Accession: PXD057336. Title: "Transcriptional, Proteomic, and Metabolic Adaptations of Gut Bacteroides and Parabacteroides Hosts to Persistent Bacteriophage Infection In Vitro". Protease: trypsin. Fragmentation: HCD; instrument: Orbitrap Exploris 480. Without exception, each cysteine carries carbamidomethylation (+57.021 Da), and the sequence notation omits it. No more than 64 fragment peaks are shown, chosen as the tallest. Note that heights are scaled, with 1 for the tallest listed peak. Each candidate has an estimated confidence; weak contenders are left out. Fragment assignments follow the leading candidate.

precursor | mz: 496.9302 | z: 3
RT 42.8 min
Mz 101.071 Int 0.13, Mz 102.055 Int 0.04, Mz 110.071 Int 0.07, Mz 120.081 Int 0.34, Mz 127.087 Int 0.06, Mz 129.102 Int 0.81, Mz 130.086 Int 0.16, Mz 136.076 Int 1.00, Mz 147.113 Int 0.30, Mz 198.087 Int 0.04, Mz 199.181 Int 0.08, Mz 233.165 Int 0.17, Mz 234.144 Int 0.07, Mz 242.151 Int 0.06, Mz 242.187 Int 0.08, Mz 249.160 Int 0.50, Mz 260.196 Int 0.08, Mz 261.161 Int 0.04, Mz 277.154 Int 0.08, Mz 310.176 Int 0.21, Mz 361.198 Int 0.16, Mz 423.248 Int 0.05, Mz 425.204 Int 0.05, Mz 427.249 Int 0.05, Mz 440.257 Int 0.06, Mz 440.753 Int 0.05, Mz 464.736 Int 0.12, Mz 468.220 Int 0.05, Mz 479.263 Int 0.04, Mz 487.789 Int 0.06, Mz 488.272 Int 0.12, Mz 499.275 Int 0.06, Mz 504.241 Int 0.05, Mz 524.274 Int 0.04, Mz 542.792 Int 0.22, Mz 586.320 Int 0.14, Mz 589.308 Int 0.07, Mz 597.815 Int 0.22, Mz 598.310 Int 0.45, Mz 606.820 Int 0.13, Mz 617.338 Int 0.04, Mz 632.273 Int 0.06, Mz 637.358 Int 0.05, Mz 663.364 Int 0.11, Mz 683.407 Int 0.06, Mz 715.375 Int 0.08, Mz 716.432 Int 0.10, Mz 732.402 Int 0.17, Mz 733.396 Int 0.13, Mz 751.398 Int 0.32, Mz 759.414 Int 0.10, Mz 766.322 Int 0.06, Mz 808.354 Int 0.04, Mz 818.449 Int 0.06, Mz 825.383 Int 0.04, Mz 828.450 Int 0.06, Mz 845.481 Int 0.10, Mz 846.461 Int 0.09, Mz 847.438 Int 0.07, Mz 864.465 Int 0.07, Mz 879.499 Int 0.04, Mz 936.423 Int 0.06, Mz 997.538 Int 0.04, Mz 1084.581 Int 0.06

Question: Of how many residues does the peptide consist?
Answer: 13 residues in total.

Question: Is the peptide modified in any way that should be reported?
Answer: No, none.

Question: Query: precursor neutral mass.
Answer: 1487.769 Da, found by subtracting 1.00728 from the m/z and multiplying the difference by 3.

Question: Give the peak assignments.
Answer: 147.113 is y1 +K, 260.196 is y2 +L, 716.432 is y6, 427.249 is y7 2+ +H, 997.538 is y9 +SG, 499.275 is y9 2+, 1084.581 is y10 +S, 542.792 is y10 2+, 606.820 is y11 2+ +Q, 663.364 is y12 2+ +L, 277.154 is b2 +YL, 129.102 is y1-H2O, 130.086 is y1-NH3, 597.815 is y11-H2O 2+, 598.310 is y11-NH3 2+, 249.160 is a2, 242.151 is internal-LQ, 101.071 is immonium Q, 110.071 is immonium H, 136.076 is immonium Y

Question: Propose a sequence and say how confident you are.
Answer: YLQSSGHSQIQLK
Probability correct: 0.99
Lower-ranked matches: -
Probably mixed in: LKNIVDYK [z=2] - 242.187 is b2, 310.176 is y2, 425.204 is y3, 524.274 is y4, 637.358 is y5, 683.407 is b6, 751.398 is y6, 879.499 is y7